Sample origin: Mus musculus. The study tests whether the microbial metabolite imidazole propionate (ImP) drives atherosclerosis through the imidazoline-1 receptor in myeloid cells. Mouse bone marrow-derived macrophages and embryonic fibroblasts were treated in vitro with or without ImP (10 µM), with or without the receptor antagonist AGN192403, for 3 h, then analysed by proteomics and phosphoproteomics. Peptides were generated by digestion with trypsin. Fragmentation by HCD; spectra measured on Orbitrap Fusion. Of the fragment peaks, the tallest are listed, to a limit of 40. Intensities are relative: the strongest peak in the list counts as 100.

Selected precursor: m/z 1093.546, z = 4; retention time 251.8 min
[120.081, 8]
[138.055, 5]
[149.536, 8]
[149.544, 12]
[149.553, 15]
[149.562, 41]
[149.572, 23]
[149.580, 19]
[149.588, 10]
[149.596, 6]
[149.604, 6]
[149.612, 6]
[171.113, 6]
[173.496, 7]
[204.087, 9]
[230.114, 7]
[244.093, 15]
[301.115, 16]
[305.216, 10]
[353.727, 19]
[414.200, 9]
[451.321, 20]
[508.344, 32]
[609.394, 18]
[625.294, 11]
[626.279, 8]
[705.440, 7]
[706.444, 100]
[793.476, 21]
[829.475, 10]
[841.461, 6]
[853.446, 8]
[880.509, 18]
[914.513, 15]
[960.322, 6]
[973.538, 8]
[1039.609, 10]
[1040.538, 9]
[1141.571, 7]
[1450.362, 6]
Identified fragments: y1 +K[+304.2071] at 451.32; y2 +G at 508.34; y3 +T at 609.39; y4 +P at 706.44; y4++ at 353.73; y5 +S at 793.48; y6 +S at 880.51; y7 +C[+57.0215] at 1040.54; b2 +NE at 244.09; b3 +G at 301.12; b4 +I at 414.20; b8 at 853.45; b13++ at 841.46; b6-H2O at 625.29; b6-NH3 at 626.28; internal GI at 171.11; internal TQ at 230.11; internal PDSPK[+304.2071] at 829.48; immonium F at 120.08; whole tag at 305.22
Candidate: NEGITQPLPDSPK[+304.2071]PMGTDQAIDALSSDFTC[+57.0215]SSPTGK[+304.2071] (90%)
Elemental formula: C174[13C]14H302N44[15N]4O66S2; Monoisotopic mass: 4370.1543 Da; Share of listed intensity explained: 61%; Bonds covered: 12 of 35; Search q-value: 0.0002; Protein's organism: Mus musculus; Precursor neutral mass: 4370.155 Da; Residues the ladder does not order: N1-E2, T5-L8, P9-K13, P14-T29